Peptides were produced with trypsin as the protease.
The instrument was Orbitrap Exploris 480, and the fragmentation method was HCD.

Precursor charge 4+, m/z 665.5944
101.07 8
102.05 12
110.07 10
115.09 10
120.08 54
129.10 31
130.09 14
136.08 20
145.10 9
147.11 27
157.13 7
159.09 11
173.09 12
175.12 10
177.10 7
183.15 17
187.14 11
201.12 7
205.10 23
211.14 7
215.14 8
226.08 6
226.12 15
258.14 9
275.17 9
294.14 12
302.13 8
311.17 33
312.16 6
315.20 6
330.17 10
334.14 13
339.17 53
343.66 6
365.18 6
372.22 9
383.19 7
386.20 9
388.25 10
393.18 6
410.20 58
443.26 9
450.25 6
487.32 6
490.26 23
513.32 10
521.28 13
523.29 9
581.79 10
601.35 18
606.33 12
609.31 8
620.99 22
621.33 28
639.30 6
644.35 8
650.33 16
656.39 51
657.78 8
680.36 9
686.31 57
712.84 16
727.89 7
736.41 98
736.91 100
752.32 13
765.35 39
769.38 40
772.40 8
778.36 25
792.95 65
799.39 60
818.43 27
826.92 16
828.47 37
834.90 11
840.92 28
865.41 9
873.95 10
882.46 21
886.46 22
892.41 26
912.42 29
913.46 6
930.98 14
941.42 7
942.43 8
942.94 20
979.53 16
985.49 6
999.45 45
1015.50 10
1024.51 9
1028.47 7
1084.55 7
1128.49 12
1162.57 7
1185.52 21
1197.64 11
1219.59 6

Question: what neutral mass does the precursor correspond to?
2658.348 Da, obtained as 4 × (m/z − 1.00728).

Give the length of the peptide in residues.
Peptide length = 23 residues.

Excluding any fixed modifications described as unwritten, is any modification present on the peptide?
No, there is none to report.

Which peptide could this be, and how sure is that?
* LDRGEDLPQYIKDHPIYYAGPAK, probability 99%

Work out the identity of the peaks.
147.11 y1, 315.20 y3, 372.22 y4, 443.26 y5, 606.33 y6, 769.38 y7, 979.53 y9, 490.26 y9²⁺, 680.36 y12²⁺, 818.43 y14²⁺, 930.98 y16²⁺, 620.99 y16³⁺, 686.31 b6, 343.66 b6²⁺, 799.39 b7, 1024.51 b9, 772.40 b13²⁺, 840.92 b14²⁺, 129.10 y1-H2O, 130.09 y1-NH3, 727.89 y13-H2O²⁺, 873.95 y15-NH3²⁺, 201.12 a2, 226.12 internal-AGP, 101.07 imm. Q, 102.05 imm. E, 110.07 imm. H, 136.08 imm. Y, 621.33 y16³⁺ isotope
Probable co-eluting peptide: TAEYIDDIM[Oxidation]SR, 2+, precursor 665.30. Ions: 173.09 b2, 175.12 y1, 302.13 b3, 752.32 y6, 865.41 y7, 1028.47 y8